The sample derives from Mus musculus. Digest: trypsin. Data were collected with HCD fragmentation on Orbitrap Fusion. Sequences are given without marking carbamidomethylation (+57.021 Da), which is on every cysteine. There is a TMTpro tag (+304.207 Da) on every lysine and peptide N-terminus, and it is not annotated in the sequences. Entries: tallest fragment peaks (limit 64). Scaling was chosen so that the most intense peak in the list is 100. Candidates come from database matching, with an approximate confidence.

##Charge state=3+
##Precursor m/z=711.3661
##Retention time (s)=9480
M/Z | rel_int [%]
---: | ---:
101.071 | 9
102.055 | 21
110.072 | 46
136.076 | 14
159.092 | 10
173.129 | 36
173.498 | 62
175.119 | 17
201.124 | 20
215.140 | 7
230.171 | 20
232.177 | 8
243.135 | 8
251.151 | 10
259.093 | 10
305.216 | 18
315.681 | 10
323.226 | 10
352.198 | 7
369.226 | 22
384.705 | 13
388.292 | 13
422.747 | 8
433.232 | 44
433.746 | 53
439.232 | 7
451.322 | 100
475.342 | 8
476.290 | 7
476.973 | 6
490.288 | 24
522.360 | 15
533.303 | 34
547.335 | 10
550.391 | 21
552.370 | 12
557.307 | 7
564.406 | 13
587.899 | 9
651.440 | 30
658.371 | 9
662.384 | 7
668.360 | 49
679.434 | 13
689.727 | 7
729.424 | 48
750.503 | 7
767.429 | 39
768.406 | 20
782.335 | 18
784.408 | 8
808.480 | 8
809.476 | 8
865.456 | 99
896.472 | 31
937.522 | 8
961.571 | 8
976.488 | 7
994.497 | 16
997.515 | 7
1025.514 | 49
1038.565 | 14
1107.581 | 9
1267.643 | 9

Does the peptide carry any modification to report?
No, nothing to report.

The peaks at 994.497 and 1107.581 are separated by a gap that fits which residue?
Between the peaks lies a gap of 113.084, matching leucine or isoleucine (L/I), for which the residue mass is 113.084.

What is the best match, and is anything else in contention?
SFEVEEIEPPNSTPPR
Reliability: very high, 99%

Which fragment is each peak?
175.119 y1
369.226 y3
557.307 y5
768.406 y7
384.705 y7++
865.456 y8
433.232 y8++
994.497 y9
1107.581 y10
668.360 b3
767.429 b4
896.472 b5
1025.514 b6
1267.643 b8
352.198 y3-NH3
976.488 y9-H2O
997.515 a6
102.055 immonium E
305.216 tag ion
Probably co-isolated: NNPVHLITEEDLK, charge 3, m/z 710.74; its peaks: y1 451.322, b2 533.303, y2 564.406, y3 679.434, b4 729.424, y4 808.480, y5 937.522, y6 1038.565